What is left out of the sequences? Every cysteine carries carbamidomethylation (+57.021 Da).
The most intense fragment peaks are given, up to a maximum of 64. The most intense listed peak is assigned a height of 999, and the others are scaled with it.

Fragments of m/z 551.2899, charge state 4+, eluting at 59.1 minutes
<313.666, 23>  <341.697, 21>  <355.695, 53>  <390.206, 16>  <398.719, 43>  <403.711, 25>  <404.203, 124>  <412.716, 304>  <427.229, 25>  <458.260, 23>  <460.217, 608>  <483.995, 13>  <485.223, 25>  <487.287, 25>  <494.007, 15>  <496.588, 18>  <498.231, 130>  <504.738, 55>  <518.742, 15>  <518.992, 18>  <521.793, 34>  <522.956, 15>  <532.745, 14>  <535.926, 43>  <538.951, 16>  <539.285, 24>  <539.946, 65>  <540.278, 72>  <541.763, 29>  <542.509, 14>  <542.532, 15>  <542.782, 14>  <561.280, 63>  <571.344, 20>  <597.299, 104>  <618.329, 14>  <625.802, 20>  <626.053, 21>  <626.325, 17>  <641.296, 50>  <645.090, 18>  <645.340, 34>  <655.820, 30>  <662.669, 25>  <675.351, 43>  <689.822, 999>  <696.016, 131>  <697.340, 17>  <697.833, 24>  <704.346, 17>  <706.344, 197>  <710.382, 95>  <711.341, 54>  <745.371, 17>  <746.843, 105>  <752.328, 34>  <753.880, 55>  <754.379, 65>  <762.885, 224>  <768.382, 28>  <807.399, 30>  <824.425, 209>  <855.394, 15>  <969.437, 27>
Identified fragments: 618.329 y11++, 675.351 y12++ +N, 768.382 y14++ +DA, 427.229 b8++
Best match: VRVSPQDANSLM(ox)ANGTLTRR (60%)
Neutral mass: 2201.130 Da

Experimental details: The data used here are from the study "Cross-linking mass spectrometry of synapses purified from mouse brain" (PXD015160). The sample material stems from Mus musculus. The enzyme used for digestion was trypsin. Note that the data were acquired on LTQ Orbitrap with CID fragmentation.